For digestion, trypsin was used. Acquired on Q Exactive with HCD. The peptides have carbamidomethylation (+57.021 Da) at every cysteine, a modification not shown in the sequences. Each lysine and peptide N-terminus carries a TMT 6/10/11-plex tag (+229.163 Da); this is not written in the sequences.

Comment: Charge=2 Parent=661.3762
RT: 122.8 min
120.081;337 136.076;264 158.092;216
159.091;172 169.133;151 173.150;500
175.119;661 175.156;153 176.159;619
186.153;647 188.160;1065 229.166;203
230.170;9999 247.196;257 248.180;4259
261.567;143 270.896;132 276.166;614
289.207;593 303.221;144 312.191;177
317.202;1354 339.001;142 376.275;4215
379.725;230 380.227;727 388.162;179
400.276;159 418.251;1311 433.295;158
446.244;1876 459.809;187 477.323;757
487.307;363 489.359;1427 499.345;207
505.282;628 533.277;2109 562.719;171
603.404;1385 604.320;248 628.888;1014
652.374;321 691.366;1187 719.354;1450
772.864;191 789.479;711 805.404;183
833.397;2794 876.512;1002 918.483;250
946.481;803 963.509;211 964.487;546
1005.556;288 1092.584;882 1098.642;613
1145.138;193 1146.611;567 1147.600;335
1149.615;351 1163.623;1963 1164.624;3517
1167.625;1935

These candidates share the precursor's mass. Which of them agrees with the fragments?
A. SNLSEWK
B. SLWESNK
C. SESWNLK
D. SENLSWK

C fits best. b and y ions matched: 4 for A, 4 for B, 12 for C and 6 for D.

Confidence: 0.99
Fragment annotation:
159.091,imm(W)
230.170,whole tag
289.207,a1
317.202,b1
376.275,y1
388.162,int(SWN)
418.251,a2
446.244,b2
489.359,y2
505.282,a3
533.277,b3
603.404,y3
652.374,parent-H2O++
719.354,b4
789.479,y4
805.404,a5
833.397,b5
876.512,y5
918.483,a6
946.481,b6
1005.556,y6